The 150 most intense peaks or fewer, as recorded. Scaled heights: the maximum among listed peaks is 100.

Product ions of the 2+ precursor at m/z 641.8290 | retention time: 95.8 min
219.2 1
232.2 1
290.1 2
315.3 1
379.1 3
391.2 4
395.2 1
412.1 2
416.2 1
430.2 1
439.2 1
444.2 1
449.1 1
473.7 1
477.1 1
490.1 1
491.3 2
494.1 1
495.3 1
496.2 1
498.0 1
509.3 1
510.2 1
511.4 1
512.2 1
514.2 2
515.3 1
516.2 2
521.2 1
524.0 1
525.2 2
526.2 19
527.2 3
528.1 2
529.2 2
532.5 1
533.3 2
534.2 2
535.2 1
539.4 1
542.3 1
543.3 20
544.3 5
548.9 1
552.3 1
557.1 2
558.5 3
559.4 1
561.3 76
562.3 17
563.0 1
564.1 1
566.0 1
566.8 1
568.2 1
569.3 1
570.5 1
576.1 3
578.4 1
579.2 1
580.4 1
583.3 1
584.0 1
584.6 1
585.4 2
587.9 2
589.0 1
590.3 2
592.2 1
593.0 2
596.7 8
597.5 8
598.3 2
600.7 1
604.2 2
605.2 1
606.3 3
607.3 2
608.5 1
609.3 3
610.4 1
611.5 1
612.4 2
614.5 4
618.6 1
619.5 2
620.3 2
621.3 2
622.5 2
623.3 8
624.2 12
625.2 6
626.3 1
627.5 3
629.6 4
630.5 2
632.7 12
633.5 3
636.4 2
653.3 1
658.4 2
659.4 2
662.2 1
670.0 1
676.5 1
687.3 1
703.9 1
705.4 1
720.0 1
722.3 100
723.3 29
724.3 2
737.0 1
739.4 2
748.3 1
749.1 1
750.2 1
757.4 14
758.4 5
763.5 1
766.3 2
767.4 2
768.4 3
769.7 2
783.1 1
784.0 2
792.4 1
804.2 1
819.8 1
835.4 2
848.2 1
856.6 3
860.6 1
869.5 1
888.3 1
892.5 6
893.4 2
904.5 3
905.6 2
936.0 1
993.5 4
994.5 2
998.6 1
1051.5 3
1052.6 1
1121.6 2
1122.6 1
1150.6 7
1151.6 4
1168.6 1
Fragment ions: 379.1 (y3 +M[Oxidation]VN), 526.2 (y4 +F), 625.2 (y5 +V), 722.3 (y6 +P), 892.5 (y8 +GL), 993.5 (y9 +T), 391.2 (b4), 561.3 (b6 +GL), 757.4 (b8 +PV), 904.5 (b9 +F), 1051.5 (b10 +M[Oxidation]), 1150.6 (b11 +V), 543.3 (b6-H2O), 533.3 (a6), 632.7 (precursor-H2O^2), 527.2 (y4 M+1), 544.3 (b6-H2O M+1), 562.3 (b6 M+1), 626.3 (y5 M+1), 723.3 (y6 M+1), 758.4 (b8 M+1), 893.4 (y8 M+1), 905.6 (b9 M+1), 994.5 (y9 M+1), 1052.6 (b10 M+1), 1151.6 (b11 M+1)
Putative peptide: AFATGLPVFM[Oxidation]VN
Assignment confidence: 99%
Modifications: oxidation on M10 | Explained intensity: 63% | Bond coverage: 8 of 11 | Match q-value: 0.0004 | Protein: Phosphate acetyltransferase (pta, P0A9M8) | Position in protein: 322-333 | Taxon: Escherichia coli | Neutral mass: 1281.643 Da | Termini: one end was not made by the enzyme

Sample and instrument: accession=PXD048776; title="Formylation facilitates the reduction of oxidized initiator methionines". The sample was taken from Escherichia coli. Conditions of this sample: method: C18 nanoLC, Orbitrap Fusion Lumos, positive mode, DDA CID. The digestion used trypsin. Fragment ions were generated by CID. MS2 resolution: low (0.5 m/z tolerance).